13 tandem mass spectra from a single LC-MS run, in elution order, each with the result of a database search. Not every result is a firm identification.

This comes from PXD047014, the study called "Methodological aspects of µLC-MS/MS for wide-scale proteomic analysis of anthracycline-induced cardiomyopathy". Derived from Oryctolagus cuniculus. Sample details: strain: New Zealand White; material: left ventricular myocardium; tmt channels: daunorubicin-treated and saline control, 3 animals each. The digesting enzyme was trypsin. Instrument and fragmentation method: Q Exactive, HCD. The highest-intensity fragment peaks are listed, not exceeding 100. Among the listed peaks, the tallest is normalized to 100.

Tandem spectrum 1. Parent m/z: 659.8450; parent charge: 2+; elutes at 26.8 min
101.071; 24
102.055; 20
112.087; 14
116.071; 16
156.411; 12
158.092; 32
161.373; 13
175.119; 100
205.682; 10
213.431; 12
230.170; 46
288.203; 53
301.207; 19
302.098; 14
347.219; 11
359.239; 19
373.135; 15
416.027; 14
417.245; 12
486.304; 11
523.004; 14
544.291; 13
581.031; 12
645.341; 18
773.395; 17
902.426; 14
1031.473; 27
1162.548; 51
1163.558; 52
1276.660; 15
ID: (tmt)-AENTQEELR (confidence 99%)
Ion assignments: y1 (175.119), y2 (288.203), y3 (417.245), b1 (301.207), b3 (544.291), b4 (645.341), b5 (773.395), b7 (1031.473), y1-NH3 (158.092), imm. Q (101.071), imm. E (102.055), imm. R-NH3 (112.087), tag ion (230.170)

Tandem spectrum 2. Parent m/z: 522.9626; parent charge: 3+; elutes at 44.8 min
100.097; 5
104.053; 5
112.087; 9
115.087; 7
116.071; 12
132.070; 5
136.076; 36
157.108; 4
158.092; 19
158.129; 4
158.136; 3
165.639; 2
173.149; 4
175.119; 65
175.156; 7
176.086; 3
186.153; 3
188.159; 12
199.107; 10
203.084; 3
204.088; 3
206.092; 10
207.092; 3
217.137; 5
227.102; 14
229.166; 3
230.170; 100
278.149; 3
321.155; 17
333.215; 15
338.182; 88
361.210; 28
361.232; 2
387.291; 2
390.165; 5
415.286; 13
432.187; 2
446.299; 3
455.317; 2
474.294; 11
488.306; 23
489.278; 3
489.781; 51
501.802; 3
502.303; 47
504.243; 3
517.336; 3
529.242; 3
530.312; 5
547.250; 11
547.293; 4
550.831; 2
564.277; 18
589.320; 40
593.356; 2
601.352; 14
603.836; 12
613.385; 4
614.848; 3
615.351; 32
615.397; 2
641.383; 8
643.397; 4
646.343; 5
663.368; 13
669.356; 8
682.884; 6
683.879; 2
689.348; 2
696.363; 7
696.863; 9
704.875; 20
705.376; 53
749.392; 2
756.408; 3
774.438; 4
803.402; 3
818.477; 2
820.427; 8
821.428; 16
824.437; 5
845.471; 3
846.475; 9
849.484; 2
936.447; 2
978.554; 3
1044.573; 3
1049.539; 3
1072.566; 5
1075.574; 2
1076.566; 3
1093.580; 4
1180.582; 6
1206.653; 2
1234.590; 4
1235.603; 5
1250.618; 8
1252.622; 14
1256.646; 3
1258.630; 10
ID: (tmt)-MIDGK(tmt)PEYR (confidence 99%)
Ion assignments: y1 (175.119), y2 (338.182), y4 (564.277), y6 (978.554), y6++ (489.781), y7 (1093.580), y7++ (547.293), y8++ (603.836), b1 (361.210), b2 (474.294), b3 (589.320), b4 (646.343), b5++ (502.303), b6++ (550.831), b7++ (615.351), y1-H2O (157.108), y1-NH3 (158.092), y2-NH3 (321.155), y4-NH3 (547.250), y7-H2O (1075.574), a1 (333.215), a2 (446.299), internal PE-CO (199.107), internal PE (227.102), internal GK(tmt)-CO (387.291), internal PEY (390.165), internal GK(tmt) (415.286), internal K(tmt)P (455.317), internal DGK(tmt) (530.312), internal GK(tmt)PE (641.383), internal IDGK(tmt) (643.397), imm. M (104.053), imm. R-NH3 (112.087), imm. Y (136.076), tag ion (230.170)

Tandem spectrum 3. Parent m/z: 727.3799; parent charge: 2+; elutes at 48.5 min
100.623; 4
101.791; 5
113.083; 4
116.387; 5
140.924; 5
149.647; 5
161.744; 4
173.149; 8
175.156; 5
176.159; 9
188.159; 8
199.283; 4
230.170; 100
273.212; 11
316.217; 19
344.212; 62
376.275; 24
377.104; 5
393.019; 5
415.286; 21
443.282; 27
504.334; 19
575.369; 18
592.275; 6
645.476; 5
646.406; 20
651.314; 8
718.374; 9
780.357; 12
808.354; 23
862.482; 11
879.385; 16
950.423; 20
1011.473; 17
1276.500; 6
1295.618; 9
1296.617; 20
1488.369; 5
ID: (tmt)-NVC(mmts)SEAAQK(tmt) (confidence 99%)
Ion assignments: y1 (376.275), y2 (504.334), y3 (575.369), y4 (646.406), y6 (862.482), y7 (1011.473), b1 (344.212), b2 (443.282), b3 (592.275), b5 (808.354), b6 (879.385), b7 (950.423), a1 (316.217), a2 (415.286), a5 (780.357), p-H2O++ (718.374), tag ion (230.170)

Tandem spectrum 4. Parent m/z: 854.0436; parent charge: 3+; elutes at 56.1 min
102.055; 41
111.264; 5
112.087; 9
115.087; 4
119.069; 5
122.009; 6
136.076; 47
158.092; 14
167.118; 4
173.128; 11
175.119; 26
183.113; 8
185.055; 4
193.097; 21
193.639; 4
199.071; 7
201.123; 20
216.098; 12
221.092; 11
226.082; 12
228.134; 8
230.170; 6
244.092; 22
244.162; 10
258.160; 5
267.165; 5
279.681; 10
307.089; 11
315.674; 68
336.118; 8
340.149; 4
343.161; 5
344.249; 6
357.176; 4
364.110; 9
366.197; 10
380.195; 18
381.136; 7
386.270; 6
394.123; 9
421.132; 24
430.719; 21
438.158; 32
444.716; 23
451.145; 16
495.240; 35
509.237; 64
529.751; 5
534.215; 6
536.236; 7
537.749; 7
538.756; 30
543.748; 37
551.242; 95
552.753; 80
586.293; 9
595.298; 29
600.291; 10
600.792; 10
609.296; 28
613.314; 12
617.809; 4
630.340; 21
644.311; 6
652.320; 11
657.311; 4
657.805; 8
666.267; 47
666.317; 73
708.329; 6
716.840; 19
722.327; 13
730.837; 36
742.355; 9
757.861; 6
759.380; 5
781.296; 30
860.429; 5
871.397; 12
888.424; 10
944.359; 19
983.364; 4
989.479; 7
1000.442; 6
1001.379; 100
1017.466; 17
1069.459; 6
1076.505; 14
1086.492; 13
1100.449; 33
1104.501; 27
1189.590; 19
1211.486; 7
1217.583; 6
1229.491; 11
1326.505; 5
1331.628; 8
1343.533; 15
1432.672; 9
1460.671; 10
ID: (tmt)-REDEEESLNEVGYDDIGGC(mmts)R (confidence 99%)
Ion assignments: y1 (175.119), y3 (381.136), y4 (438.158), y5 (551.242), y6 (666.267), y7 (781.296), y8 (944.359), y9 (1001.379), y10 (1100.449), y11 (1229.491), y12 (1343.533), b1 (386.270), b1++ (193.639), b2++ (258.160), b3 (630.340), b3++ (315.674), b4 (759.380), b4++ (380.195), b5 (888.424), b5++ (444.716), b6 (1017.466), b6++ (509.237), b7 (1104.501), b7++ (552.753), b8 (1217.583), b8++ (609.296), b9 (1331.628), b9++ (666.317), b10 (1460.671), b10++ (730.837), y1-NH3 (158.092), y2-NH3 (307.089), y3-NH3 (364.110), y4-NH3 (421.132), y5-NH3 (534.215), y9-H2O (983.364), y11-H2O (1211.486), y12-NH3 (1326.505), b3-NH3 (613.314), b4-NH3 (742.355), b5-NH3 (871.397), b6-NH3 (1000.442), b7-H2O (1086.492), b7-H2O++ (543.748), b8-H2O++ (600.291), b9-H2O++ (657.311), b9-NH3++ (657.805), b10-NH3++ (722.327), a5 (860.429), a7 (1076.505), a8 (1189.590), a10 (1432.672), internal SL-CO (173.128), internal SL-H2O (183.113), internal GY-CO (193.097), internal SL (201.123), internal NE-CO (216.098), internal GY (221.092), internal NE-H2O (226.082), internal LN (228.134), internal NE (244.092), internal GYD (336.118), internal NEV (343.161), internal LNE (357.176), internal YDD (394.123), internal GYDD (451.145), imm. E (102.055), imm. R-NH3 (112.087), imm. Y (136.076), tag ion (230.170), b8-H2O++ M+1 (600.792)

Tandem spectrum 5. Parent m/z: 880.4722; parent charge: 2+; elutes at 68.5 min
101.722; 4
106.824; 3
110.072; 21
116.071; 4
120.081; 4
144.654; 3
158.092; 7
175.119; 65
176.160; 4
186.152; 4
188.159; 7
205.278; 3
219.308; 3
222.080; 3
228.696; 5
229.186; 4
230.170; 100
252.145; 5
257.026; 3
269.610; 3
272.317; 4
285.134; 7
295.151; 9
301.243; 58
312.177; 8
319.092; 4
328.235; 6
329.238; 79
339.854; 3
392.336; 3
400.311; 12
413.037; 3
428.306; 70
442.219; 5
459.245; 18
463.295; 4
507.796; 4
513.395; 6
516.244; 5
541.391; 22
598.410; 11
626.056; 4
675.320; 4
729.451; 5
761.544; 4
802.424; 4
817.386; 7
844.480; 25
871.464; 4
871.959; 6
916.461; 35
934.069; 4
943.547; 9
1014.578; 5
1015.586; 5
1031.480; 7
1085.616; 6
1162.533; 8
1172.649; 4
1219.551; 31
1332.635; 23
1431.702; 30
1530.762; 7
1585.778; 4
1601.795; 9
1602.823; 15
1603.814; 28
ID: (tmt)-VVIGMDVAASEFHR (confidence 99%)
Ion assignments: y1 (175.119), y2 (312.177), y3 (459.245), y5 (675.320), y7 (817.386), y8 (916.461), y9 (1031.480), y9++ (516.244), y10 (1162.533), y11 (1219.551), y12 (1332.635), y13 (1431.702), b1 (329.238), b2 (428.306), b3 (541.391), b4 (598.410), b5 (729.451), b6 (844.480), b7 (943.547), b8 (1014.578), b9 (1085.616), b10 (1172.649), y1-NH3 (158.092), y2-NH3 (295.151), y3-NH3 (442.219), a1 (301.243), a2 (400.311), a3 (513.395), p-H2O++ (871.464), p-NH3++ (871.959), internal FH (285.134), imm. H (110.072), imm. F (120.081), tag ion (230.170), b8 M+1 (1015.586)

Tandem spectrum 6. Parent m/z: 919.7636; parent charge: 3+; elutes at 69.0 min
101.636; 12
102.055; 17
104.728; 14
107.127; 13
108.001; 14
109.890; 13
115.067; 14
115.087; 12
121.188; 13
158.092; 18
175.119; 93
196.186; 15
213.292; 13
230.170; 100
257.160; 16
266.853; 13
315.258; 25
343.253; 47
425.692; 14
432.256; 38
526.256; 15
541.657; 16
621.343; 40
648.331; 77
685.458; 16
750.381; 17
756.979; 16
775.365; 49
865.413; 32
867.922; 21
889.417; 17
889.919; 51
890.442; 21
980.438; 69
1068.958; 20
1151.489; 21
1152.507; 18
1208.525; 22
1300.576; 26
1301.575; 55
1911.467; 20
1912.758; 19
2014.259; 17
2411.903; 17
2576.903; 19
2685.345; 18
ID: (tmt)-LYDEDDLDRLEQMEDSEGTVR (confidence 99%)
Ion assignments: y1 (175.119), y4 (432.256), y6 (648.331), y10 (1151.489), y13++ (775.365), y15++ (889.417), y18++ (1068.958), b1 (343.253), b3 (621.343), b4 (750.381), b5 (865.413), b6 (980.438), b12++ (867.922), y1-NH3 (158.092), y2-NH3 (257.160), a1 (315.258), imm. E (102.055), tag ion (230.170)

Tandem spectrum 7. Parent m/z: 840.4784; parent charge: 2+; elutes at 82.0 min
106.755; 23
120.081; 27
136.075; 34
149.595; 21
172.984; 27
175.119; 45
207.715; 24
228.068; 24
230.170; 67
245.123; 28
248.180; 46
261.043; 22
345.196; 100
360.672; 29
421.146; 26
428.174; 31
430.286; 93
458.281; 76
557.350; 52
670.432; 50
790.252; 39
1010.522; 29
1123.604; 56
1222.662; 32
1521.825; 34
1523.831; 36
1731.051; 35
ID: (tmt)-DIVLVAYSALGSSR (confidence 75%)
Ion assignments: y1 (175.119), y10 (1010.522), y11 (1123.604), y12 (1222.662), b1 (345.196), b2 (458.281), b3 (557.350), b4 (670.432), y2-NH3 (245.123), a2 (430.286), imm. Y (136.075), tag ion (230.170)

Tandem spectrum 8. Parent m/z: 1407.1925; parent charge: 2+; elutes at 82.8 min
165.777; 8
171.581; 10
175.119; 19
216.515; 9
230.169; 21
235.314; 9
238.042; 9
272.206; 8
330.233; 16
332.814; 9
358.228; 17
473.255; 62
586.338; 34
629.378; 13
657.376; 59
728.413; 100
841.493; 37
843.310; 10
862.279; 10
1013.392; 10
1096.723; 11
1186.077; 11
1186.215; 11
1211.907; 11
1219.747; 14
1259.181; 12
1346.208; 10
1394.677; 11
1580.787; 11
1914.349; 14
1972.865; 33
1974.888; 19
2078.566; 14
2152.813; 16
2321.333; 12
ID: (tmt)-QDLAAIPDFQSGAMENWGLTTYR (confidence 90%)
Ion assignments: y1 (175.119), y17 (1972.865), b1 (358.228), b2 (473.255), b3 (586.338), b4 (657.376), b5 (728.413), b6 (841.493), a1 (330.233), a4 (629.378), tag ion (230.169)

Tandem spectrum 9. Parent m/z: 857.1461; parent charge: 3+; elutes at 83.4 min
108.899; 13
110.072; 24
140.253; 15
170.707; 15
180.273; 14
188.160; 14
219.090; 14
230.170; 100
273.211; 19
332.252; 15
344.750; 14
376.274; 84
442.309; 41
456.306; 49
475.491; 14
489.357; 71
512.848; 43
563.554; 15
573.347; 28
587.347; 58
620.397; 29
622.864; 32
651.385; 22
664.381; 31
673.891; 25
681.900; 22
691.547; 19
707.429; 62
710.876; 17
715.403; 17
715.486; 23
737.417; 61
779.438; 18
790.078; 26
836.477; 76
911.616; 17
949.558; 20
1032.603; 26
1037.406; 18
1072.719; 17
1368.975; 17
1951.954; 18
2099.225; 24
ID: (tmt)-AGK(tmt)PVIC(mmts)ATQM(ox)LESMIK(tmt) (confidence 99%)
Ion assignments: y1 (376.274), y2 (489.357), y3 (620.397), y4 (707.429), y5 (836.477), y6 (949.558), b3 (715.486), b5++ (456.306), b6++ (512.848), b7++ (587.347), b8++ (622.864), b10++ (737.417), b9-H2O++ (664.381), a1 (273.211), tag ion (230.170)

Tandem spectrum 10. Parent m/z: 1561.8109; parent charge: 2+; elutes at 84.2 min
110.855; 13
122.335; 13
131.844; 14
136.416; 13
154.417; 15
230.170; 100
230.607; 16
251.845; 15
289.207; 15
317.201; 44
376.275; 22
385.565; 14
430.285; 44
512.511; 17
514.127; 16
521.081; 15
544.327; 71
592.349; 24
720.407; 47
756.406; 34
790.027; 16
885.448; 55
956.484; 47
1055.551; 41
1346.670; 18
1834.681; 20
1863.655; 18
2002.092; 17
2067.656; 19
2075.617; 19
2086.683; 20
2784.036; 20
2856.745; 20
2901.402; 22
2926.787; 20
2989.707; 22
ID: (tmt)-SINPDEAVAYGAAVQAAILM(ox)GDQSEK(tmt) (confidence 90%)
Ion assignments: y1 (376.275), y3 (592.349), y4 (720.407), b1 (317.201), b2 (430.285), b3 (544.327), b5 (756.406), b6 (885.448), b7 (956.484), b8 (1055.551), b11 (1346.670), a1 (289.207), tag ion (230.170)

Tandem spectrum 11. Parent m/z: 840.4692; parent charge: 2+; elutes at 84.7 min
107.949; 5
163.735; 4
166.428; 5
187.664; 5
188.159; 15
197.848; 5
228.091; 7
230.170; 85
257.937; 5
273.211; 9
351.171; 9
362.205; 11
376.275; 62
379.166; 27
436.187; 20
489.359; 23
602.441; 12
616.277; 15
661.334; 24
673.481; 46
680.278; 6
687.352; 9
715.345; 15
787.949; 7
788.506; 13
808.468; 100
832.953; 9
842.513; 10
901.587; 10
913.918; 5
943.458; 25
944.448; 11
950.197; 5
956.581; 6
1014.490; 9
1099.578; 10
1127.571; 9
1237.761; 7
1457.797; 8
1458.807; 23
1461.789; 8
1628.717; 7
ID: (tmt)-C(mmts)GPM(ox)VLDALIK(tmt) (confidence 99%)
Ion assignments: y1 (376.275), y2 (489.359), y3 (602.441), y4 (673.481), y5 (788.506), y6 (901.587), b1 (379.166), b2 (436.187), b4 (680.278), y10-CH4SO (1237.761), b4-CH4SO (616.277), b5-CH4SO (715.345), b7-CH4SO (943.458), b8-CH4SO (1014.490), b9-CH4SO (1127.571), a1 (351.171), p-CH4SO++ (808.468), tag ion (230.170)

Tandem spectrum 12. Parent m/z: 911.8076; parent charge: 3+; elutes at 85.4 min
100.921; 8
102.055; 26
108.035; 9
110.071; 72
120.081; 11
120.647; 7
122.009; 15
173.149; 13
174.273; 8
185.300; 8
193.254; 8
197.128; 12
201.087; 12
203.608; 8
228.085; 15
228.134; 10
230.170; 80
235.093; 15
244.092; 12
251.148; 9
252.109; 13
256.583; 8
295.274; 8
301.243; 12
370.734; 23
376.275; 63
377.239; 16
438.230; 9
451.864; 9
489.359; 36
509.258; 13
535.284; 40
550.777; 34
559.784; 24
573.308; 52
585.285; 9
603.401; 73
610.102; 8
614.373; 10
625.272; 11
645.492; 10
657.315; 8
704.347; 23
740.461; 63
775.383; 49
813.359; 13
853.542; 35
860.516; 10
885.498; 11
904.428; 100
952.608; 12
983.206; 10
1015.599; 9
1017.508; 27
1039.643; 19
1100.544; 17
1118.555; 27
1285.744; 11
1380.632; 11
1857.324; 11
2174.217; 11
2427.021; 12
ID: (tmt)-VEDMAELTC(mmts)LNEASVLHNLK(tmt) (confidence 99%)
Ion assignments: y1 (376.275), y2 (489.359), y3 (603.401), y4 (740.461), y4++ (370.734), y5 (853.542), y6 (952.608), y7 (1039.643), b3 (573.308), b4 (704.347), b5 (775.383), b6 (904.428), b7 (1017.508), b8 (1118.555), b10 (1380.632), b8-H2O (1100.544), a1 (301.243), internal AE (201.087), internal LN (228.134), internal NE (244.092), internal LH (251.148), internal HN (252.109), imm. E (102.055), imm. H (110.071), tag ion (230.170)

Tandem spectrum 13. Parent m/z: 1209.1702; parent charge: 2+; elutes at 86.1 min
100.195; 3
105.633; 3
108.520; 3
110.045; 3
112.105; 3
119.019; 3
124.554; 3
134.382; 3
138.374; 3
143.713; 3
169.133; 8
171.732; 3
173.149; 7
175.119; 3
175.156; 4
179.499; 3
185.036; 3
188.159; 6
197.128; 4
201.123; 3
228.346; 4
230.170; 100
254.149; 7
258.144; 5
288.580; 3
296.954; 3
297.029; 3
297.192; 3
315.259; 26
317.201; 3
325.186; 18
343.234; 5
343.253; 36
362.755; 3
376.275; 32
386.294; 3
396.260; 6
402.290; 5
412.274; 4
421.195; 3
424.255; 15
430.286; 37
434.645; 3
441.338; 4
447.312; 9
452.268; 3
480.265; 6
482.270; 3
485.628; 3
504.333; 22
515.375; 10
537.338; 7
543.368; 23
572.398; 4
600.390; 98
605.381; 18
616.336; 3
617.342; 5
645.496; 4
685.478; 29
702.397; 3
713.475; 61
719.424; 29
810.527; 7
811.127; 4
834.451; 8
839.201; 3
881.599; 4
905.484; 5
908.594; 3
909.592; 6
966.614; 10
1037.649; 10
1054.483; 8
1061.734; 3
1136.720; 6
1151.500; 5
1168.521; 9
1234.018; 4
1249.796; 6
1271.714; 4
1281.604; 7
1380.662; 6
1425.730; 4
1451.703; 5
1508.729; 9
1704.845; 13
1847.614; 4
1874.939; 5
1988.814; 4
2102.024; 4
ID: (tmt)-ISLGLPVGAVINC(mmts)ADNTGAK(tmt) (confidence 99%)
Ion assignments: y1 (376.275), y2 (447.312), y3 (504.333), y4 (605.381), y5 (719.424), y6 (834.451), y7 (905.484), y8 (1054.483), y9 (1168.521), y10 (1281.604), y11 (1380.662), y12 (1451.703), y13 (1508.729), y15 (1704.845), y17 (1874.939), b1 (343.253), b2 (430.286), b3 (543.368), b4 (600.390), b5 (713.475), b6 (810.527), b7 (909.592), b8 (966.614), b9 (1037.649), b10 (1136.720), b11 (1249.796), y5-NH3 (702.397), y9-NH3 (1151.500), b2-H2O (412.274), a1 (315.259), a2 (402.290), a3 (515.375), a4 (572.398), a5 (685.478), a7 (881.599), internal PV-CO (169.133), internal PV (197.128), internal SL (201.123), internal PVG (254.149), internal SLG (258.144), internal PVGA (325.186), internal PVGAV (424.255), internal PVGAVI (537.338), tag ion (230.170)